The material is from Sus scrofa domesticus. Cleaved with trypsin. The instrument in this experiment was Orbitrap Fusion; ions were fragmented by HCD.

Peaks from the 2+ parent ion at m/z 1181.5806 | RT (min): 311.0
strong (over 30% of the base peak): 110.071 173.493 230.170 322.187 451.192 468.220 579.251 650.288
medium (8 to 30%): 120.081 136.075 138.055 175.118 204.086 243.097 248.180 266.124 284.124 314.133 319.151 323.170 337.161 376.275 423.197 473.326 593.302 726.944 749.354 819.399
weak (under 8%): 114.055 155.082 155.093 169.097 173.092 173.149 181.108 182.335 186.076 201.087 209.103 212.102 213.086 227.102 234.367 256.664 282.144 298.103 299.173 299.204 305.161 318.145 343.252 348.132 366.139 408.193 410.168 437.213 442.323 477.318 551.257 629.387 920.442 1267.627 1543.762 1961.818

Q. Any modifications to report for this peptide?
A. Yes. The peptide carries the following: acetylation on the N-terminus.

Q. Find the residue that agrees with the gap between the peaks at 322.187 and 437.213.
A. The difference is 115.026, which corresponds to aspartate (D), residue mass 115.027.

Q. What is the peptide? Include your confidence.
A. (ac)-AEAHQAVAFQFTVTPEGVDFR - 99%

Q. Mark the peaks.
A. 175.118 is y1; 322.187 is y2; 437.213 is y3; 593.302 is y5; 819.399 is y7; 920.442 is y8; 1267.627 is y11; 114.055 is b1; 243.097 is b2; 314.133 is b3; 451.192 is b4; 579.251 is b5; 650.288 is b6; 749.354 is b7; 1543.762 is b14; 305.161 is y2-NH3; 423.197 is a4; 551.257 is a5; 173.092 is int EA-CO; 181.108 is int AH-CO; 201.087 is int EA; 209.103 is int AH; 227.102 is int PE; 266.124 is int HQ; 284.124 is int PEG; 299.173 is int QAV; 337.161 is int AHQ; 110.071 is Imm-H; 120.081 is Imm-F